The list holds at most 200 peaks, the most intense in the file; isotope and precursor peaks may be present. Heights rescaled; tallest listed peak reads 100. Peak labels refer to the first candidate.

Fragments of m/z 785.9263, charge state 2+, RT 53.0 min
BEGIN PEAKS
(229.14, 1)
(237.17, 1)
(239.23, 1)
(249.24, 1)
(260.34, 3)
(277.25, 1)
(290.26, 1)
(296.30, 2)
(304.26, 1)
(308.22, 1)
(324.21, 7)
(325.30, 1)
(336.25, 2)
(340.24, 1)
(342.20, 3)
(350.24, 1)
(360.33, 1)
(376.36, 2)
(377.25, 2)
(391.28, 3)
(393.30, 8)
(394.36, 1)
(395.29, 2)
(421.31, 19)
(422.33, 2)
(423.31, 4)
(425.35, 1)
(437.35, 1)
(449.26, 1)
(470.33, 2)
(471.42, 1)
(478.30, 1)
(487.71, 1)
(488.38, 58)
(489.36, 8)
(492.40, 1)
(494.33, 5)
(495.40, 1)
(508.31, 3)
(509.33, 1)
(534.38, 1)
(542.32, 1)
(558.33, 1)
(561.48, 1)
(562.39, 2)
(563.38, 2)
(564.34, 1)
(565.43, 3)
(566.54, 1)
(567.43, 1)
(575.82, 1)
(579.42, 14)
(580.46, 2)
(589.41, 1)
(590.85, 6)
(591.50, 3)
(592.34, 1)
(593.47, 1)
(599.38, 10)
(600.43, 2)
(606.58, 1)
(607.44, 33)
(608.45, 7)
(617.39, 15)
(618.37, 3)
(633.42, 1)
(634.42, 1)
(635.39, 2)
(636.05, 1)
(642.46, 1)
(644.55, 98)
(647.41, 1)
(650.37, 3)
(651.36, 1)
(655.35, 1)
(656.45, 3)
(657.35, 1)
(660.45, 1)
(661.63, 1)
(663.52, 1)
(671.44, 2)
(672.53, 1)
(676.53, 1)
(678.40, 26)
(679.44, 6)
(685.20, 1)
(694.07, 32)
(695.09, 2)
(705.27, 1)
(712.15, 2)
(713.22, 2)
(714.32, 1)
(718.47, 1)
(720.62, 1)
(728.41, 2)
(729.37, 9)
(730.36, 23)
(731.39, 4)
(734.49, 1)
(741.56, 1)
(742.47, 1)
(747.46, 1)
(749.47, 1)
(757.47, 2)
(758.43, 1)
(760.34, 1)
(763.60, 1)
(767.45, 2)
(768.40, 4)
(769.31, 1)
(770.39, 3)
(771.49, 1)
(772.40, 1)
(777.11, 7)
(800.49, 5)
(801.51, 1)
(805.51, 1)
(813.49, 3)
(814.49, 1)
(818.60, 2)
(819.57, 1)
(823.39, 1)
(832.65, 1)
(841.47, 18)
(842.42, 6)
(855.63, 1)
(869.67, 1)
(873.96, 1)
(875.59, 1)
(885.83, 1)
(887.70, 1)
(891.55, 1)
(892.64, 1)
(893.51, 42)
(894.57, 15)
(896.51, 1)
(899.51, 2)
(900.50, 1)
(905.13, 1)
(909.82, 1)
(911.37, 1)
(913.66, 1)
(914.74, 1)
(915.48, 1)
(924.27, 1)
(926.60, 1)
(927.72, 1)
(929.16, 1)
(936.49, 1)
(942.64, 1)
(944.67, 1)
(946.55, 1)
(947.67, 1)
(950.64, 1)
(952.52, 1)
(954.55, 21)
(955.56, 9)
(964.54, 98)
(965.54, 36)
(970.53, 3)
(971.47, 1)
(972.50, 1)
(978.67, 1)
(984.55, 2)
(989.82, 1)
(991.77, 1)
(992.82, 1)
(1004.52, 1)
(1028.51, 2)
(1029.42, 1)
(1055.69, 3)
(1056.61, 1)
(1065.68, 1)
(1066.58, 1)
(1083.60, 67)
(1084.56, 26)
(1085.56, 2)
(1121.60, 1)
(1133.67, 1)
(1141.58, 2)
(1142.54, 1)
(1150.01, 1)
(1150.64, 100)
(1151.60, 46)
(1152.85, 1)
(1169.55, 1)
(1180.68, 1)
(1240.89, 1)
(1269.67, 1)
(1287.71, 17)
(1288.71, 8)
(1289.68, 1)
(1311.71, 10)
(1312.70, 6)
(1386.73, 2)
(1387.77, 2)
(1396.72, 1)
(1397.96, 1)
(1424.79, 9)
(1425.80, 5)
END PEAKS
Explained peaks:
260.34  y2
391.28  y3
488.38  y4
617.39  y5
730.36  y6
893.51  y7
964.54  y8
1150.64  y9
1287.71  y10
644.55  y10^2
1386.73  y11
694.07  y11^2
729.37  y12^2
421.31  b4
607.44  b5
678.40  b6
841.47  b7
954.55  b8
1083.60  b9
1311.71  b11
1424.79  b12
470.33  y4-H2O
599.38  y5-H2O
393.30  a4
579.42  a5
813.49  a7
1055.69  a9
777.11  p-H2O^2
422.33  b4+i
471.42  y4-H2O+i
489.36  y4+i
608.45  b5+i
618.37  y5+i
679.44  b6+i
731.39  y6+i
842.42  b7+i
894.57  y7+i
955.56  b8+i
965.54  y8+i
1084.56  b9+i
1151.60  y9+i
1288.71  y10+i
1312.70  b11+i
1387.77  y11+i
1425.80  b12+i
Match: IAVHWAYLEPMLK 99%
PTMs: none | Theoretical neutral mass: 1569.8378 Da | Error: +0.2 ppm | Backbone bonds with an ion: 12 of 12 | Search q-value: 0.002 | Protein match: Fe-assimilating protein 1 (h43, Q9LD42) | Position in protein: 283-295 | Taxon: Chlamydomonas reinhardtii | Measured neutral mass: 1569.838 Da | Stretches of unproven order: none

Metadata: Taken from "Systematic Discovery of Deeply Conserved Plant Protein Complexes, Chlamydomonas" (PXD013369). Taxonomy: Chlamydomonas reinhardtii. Experimental condition: run type: fraction series; material: whole cells; fraction: 50. The digestion used trypsin. Precursors were fragmented using CID. Fragment masses are of low resolution, good to about 0.5 m/z.